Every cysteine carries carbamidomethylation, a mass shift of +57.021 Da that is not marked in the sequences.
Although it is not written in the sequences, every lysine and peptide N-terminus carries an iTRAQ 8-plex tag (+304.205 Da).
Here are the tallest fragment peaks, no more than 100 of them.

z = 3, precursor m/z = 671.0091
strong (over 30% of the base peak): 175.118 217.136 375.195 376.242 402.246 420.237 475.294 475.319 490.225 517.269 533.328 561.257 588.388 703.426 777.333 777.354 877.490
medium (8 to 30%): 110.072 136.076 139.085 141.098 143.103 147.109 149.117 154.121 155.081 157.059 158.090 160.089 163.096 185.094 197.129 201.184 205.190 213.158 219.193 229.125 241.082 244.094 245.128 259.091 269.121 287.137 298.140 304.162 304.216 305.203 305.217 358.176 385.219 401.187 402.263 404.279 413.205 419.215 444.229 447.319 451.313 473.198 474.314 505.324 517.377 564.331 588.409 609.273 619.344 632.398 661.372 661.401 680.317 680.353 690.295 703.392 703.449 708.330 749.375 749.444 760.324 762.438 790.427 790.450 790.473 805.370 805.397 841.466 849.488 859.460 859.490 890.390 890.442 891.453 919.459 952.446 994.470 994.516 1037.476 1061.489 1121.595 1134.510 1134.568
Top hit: DLQEEVSNLYNNIR - fairly confident
Mods: only the fixed ones | Formula: C79[13C]7H139N24[15N]O30 | Calculated monoisotopic mass: 2010.0325 Da | Share of listed intensity explained: 17% | Backbone bonds with an ion: 7 of 13 | Species: Felis catus | Stretches of unproven order: V6-N11, N12-I13
Fragment ions: 175.118 [y1+]; 402.246 [y3+]; 420.237 [b1+]; 533.328 [b2+]; 661.372 [b3+]; 790.427 [b4+]; 919.459 [b5+]; 158.090 [y1-NH3+]; 385.219 [y3-NH3+]; 505.324 [a2+]; 136.076 [immonium Y]

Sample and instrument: The sample material stems from Felis catus. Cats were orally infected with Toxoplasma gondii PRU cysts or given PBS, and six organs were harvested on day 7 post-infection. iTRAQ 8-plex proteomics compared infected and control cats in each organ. Sample conditions: time: 7 days post-infection. The enzyme used for digestion was trypsin. The mass spectrometer was TripleTOF 5600.